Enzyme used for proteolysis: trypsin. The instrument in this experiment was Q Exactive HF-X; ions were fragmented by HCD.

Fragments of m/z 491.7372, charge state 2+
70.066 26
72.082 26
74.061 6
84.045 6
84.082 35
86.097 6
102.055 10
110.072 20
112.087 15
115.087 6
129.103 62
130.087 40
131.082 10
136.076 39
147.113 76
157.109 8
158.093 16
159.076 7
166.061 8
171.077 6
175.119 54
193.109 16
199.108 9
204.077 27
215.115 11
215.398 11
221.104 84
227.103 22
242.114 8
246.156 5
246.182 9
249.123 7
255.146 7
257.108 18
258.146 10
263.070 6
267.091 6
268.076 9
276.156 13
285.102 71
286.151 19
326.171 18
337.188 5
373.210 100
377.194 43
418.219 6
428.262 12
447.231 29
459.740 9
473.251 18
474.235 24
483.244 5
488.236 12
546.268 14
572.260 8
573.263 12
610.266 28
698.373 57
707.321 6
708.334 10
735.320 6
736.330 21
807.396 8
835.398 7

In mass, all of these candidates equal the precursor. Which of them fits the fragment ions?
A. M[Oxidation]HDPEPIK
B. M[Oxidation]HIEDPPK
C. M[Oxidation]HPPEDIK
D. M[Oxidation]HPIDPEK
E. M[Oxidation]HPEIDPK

Choice D, M[Oxidation]HPIDPEK. The matched b and y ions number 4 for A, 4 for B, 4 for C, 9 for D and 4 for E.

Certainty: firm, 99%
Labelled peaks:
- 70.066: P immonium
- 84.045: E-H2O immonium
- 84.082: K-NH3 immonium
- 86.097: L/I immonium
- 102.055: E immonium
- 110.072: H immonium
- 129.103: y(1)-H2O
- 130.087: y(1)-NH3
- 147.113: y(1)
- 221.104: b(2)-CH4SO
- 257.108: a(2)
- 258.146: y(2)-H2O
- 267.091: b(2)-H2O
- 276.156: y(2)
- 285.102: b(2)
- 326.171: internal-PID
- 373.210: y(3)
- 418.219: y(7)^2+
- 459.740: precursor-CH4SO^2+
- 488.236: y(4)
- 546.268: b(5)-CH4SO
- 610.266: b(5)
- 698.373: y(6)
- 707.321: b(6)